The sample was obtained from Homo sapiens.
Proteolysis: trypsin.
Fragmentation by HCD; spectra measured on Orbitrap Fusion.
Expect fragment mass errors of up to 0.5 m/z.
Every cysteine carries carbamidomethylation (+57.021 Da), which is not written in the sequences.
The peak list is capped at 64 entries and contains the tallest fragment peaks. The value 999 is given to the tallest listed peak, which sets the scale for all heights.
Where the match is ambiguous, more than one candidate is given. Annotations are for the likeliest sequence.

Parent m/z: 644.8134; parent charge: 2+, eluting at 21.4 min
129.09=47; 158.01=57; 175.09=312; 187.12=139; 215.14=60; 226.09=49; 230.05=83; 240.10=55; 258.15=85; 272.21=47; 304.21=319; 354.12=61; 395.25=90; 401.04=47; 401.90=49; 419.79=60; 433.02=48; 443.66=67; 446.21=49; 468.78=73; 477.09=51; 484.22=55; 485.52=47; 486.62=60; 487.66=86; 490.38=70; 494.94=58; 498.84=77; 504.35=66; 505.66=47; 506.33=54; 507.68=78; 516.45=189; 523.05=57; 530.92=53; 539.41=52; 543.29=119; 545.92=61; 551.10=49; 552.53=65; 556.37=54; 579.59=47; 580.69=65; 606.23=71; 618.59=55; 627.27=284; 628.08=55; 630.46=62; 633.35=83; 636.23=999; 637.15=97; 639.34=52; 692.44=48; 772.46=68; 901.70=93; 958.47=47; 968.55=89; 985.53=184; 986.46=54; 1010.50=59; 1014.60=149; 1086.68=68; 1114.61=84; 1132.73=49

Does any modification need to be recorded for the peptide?
None to report.

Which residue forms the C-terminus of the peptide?
R, arginine.

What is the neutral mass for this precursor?
From (m/z − 1.00728) × 2 we get 1287.612 Da.

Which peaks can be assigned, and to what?
  175.09 y1 +R
  304.21 y2 +E
  504.35 y4 +AE
  633.35 y5 +E
  395.25 y6++ +R
  516.45 y8++ +LE
  258.15 b2 +QE
  985.53 b8
  1114.61 b9 +E
  772.46 y6-NH3
  1014.60 y8-NH3
  240.10 b2-H2O
  354.12 b3-NH3
  639.34 b5-NH3
  968.55 b8-NH3
  230.05 a2
  636.23 prec-H2O++
  986.46 b8 isotope

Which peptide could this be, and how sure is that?
QELEREAEER
P(correct): 0.99

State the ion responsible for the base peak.
m/z 636.23 is identified as prec-H2O++, representing the whole peptide after loss of water.

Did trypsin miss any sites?
1, on the C-terminal side of R5.